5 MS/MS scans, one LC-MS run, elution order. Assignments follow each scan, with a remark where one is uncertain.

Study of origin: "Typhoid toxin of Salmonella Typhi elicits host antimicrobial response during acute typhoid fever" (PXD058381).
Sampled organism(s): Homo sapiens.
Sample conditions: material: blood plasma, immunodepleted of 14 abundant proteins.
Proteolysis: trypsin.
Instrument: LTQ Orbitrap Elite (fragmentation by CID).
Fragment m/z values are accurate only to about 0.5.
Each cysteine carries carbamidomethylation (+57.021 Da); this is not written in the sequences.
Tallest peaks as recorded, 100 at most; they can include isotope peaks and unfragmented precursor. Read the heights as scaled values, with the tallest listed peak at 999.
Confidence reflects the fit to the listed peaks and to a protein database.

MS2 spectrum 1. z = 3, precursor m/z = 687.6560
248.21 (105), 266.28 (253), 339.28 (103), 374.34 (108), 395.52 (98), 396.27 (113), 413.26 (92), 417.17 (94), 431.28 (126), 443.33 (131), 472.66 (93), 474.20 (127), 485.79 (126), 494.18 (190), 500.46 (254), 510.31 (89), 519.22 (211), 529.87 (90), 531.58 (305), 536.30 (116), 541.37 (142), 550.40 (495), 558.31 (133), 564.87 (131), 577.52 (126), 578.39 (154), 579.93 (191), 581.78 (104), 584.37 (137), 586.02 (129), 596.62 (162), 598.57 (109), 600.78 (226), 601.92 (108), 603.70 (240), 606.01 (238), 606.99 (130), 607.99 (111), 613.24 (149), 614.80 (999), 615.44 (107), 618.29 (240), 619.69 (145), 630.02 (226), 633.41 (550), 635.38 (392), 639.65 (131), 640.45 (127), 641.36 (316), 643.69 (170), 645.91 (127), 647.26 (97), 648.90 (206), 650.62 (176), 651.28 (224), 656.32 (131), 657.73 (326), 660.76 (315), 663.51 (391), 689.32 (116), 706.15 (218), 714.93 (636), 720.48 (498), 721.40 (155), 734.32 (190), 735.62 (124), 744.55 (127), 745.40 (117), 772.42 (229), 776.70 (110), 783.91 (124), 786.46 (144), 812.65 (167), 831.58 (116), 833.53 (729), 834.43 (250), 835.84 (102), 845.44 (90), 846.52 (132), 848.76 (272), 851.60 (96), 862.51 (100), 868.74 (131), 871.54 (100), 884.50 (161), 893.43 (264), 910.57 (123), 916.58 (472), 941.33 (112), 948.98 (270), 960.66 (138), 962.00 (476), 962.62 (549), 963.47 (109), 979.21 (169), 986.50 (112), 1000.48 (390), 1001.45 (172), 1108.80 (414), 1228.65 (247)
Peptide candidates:
1. [Formyl]-IHSGSFQSQVELSNDQEK (confidence 0.65)
2. IHSGS[Formyl]FQSQVELSNDQEK (confidence 0.15)
3. IHS[Formyl]GSFQSQVELSNDQEK (confidence 0.05)
These differ only in where the modification sits.
Observed mass: 2059.946 Da
Matched peaks for the first candidate: b5 at 510.31, y4 at 519.22, y9^2 at 531.58, b10^2 at 550.40, b11^2 at 614.80, y5 at 633.41, b13^2 at 714.93, y6 at 720.48, y6+i at 721.40, y13^2 at 776.70, y7 at 833.53, y7+i at 834.43, y15^2 at 848.76, b16^2 at 893.43, y17^2 at 960.66, y8 at 962.62, y8+i at 963.47, b9 at 1000.48, b9+i at 1001.45, b11 at 1228.65

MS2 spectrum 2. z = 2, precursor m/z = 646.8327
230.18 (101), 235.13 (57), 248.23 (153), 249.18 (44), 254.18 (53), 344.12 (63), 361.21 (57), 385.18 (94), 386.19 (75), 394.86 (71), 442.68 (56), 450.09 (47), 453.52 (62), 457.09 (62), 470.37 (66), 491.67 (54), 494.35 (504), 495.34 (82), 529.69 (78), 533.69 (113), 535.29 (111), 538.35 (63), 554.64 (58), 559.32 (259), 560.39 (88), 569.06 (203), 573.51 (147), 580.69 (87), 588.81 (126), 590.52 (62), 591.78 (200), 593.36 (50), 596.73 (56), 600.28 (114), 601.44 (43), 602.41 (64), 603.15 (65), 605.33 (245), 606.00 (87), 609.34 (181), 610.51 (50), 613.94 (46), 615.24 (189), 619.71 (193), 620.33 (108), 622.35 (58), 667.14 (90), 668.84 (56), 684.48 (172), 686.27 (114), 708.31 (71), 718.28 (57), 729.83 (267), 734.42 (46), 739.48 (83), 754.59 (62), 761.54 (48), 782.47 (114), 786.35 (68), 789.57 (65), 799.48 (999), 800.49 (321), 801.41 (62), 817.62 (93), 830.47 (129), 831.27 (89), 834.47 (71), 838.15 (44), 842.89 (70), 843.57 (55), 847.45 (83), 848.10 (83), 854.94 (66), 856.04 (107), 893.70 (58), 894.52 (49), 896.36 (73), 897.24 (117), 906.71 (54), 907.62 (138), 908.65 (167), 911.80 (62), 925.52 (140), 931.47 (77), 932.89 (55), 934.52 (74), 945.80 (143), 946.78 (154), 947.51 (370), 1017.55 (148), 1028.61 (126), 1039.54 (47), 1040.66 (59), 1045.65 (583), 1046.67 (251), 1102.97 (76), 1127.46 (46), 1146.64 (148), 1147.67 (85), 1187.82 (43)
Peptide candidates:
1. NRN[Deamidated]NALDFVTK (confidence 0.85)
2. NRNN[Deamidated]ALDFVTK (confidence 0.10)
3. N[Deamidated]RNNALDFVTK (confidence 0.05)
These differ only in where the modification sits.
Observed mass: 1291.651 Da
Matched peaks for the first candidate: y2 at 248.23, b2-NH3 at 254.18, y4 at 494.35, y4+i at 495.34, y5 at 609.34, y5+i at 610.51, b6 at 684.48, b7-NH3 at 782.47, b7 at 799.48, b7+i at 800.49, y8 at 907.62, b9-NH3 at 1028.61, b9 at 1045.65, b9+i at 1046.67, b10 at 1146.64, b10+i at 1147.67

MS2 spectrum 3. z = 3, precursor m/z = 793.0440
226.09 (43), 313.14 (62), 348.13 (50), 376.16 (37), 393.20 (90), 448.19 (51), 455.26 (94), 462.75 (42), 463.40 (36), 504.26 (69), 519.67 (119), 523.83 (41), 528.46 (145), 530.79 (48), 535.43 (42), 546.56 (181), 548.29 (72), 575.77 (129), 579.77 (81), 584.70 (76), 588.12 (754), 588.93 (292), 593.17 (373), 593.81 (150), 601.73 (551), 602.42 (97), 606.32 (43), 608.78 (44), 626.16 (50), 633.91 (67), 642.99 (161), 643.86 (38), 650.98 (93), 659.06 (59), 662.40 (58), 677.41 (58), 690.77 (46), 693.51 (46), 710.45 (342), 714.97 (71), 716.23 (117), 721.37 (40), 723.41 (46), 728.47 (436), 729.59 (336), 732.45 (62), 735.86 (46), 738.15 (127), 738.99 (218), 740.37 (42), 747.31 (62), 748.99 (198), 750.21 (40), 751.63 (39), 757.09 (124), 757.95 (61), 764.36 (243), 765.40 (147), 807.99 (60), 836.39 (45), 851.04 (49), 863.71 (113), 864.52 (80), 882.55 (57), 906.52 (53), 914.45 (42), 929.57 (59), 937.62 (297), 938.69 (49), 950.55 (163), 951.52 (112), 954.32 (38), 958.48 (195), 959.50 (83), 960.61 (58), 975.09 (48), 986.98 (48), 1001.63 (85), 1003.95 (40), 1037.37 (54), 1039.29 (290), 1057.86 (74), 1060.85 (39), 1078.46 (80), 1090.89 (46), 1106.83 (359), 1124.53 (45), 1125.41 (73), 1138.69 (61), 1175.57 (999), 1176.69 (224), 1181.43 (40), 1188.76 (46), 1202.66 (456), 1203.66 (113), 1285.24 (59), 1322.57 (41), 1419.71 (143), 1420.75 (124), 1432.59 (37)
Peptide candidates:
1. [Formyl]-HPLKPDNQPFPQSVSESCPGK (confidence 0.85)
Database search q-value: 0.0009; Observed mass: 2376.110 Da
Matched peaks: b3 at 376.16, b4 at 504.26, b9^2 at 528.46, y5 at 548.29, y11^2 at 588.12, b10^2 at 601.73, y6 at 677.41, y13^2 at 710.45, y20^3 at 738.15, y7-NH3 at 747.31, b13-H2O^2 at 748.99, y7 at 764.36, y7+i at 765.40, b15^2 at 851.04, y17^2 at 937.62, y9 at 950.55, y9+i at 951.52, b8 at 958.48, b8+i at 959.50, y18^2 at 1001.63, b18^2 at 1039.29, y20^2 at 1106.83, y11 at 1175.57, y11+i at 1176.69, b10 at 1202.66, b10+i at 1203.66, y12 at 1322.57, y13 at 1419.71, y13+i at 1420.75

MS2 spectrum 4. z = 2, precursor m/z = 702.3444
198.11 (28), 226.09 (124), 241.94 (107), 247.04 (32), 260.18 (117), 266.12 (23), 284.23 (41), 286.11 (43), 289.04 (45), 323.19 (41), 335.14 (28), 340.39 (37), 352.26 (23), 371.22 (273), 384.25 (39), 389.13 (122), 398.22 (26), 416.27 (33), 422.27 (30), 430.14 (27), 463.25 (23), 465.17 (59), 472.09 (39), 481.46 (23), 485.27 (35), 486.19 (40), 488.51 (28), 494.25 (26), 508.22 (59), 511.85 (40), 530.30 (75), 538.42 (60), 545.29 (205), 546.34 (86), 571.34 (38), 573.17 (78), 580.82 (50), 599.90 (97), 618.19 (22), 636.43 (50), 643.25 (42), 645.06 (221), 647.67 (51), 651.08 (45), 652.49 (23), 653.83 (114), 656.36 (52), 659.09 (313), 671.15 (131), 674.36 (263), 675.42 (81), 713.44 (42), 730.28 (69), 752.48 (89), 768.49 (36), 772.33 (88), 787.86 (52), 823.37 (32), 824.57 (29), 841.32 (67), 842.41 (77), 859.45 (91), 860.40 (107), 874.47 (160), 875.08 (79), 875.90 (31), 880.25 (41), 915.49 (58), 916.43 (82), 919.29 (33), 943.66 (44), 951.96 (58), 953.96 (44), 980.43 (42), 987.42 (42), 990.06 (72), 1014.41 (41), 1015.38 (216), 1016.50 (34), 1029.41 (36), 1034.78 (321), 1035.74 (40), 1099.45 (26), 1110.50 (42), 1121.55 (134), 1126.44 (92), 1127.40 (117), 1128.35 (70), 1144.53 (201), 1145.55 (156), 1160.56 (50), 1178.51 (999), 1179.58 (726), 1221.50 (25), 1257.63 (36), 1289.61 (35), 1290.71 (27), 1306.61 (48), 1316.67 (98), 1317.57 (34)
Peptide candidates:
1. PQGSCSLEGVEIK (confidence 0.90)
Observed mass: 1402.674 Da
Matched peaks: a2 at 198.11, b2 at 226.09, y2 at 260.18, b3-NH3 at 266.12, y3-H2O at 371.22, y3 at 389.13, b5 at 530.30, y5 at 545.29, y5+i at 546.34, y12^2 at 653.83, y6-H2O at 656.36, y6 at 674.36, y6+i at 675.42, b7 at 730.28, b8-H2O at 841.32, b8-NH3 at 842.41, b8 at 859.45, y8 at 874.47, b9 at 916.43, a10 at 987.42, b10 at 1015.38, y10 at 1121.55, b11-H2O at 1126.44, b11-NH3 at 1127.40, b11-NH3+i at 1128.35, b11 at 1144.53, b11+i at 1145.55, y11-H2O at 1160.56, y11 at 1178.51, y11+i at 1179.58, b12 at 1257.63, y12-NH3 at 1289.61, y12-NH3+i at 1290.71, y12 at 1306.61

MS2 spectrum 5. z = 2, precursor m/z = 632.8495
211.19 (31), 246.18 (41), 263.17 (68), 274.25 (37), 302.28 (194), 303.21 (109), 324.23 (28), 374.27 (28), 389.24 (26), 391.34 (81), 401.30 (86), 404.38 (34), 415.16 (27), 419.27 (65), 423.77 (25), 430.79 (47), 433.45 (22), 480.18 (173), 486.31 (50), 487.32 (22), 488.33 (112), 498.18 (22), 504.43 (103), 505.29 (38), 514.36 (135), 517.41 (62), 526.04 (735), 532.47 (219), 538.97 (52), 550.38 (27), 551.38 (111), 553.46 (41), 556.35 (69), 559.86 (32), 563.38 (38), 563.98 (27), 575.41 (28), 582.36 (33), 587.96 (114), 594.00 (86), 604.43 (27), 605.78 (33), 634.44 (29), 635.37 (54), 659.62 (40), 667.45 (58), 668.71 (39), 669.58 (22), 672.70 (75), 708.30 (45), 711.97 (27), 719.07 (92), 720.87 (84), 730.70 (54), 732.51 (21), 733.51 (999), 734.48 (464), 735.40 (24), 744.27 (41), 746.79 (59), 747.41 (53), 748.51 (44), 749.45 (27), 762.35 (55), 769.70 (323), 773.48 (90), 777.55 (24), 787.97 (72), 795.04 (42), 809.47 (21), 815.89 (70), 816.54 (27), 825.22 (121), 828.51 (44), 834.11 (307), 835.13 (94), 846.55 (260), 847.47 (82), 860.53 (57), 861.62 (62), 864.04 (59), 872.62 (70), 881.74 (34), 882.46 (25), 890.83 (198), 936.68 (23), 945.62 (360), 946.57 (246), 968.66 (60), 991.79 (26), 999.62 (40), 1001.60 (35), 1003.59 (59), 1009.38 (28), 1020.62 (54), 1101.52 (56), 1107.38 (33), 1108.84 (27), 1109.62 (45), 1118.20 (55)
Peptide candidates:
1. [Formyl]-KYVLPNFEVK (confidence 0.70)
2. K[Formyl]YVLPNFEVK (confidence 0.15)
These differ only in where the modification sits.
Observed mass: 1263.684 Da
Matched peaks for the first candidate: b2-H2O at 302.28, a3 at 391.34, b3-H2O at 401.30, b3 at 419.27, a4 or y4-H2O at 504.43, b4-H2O at 514.36, b4 at 532.47, y6 at 733.51, y6+i at 734.48, y7 at 846.55, y7+i at 847.47, b7-H2O at 872.62, y8 at 945.62, y8+i at 946.57, b8-H2O at 1001.60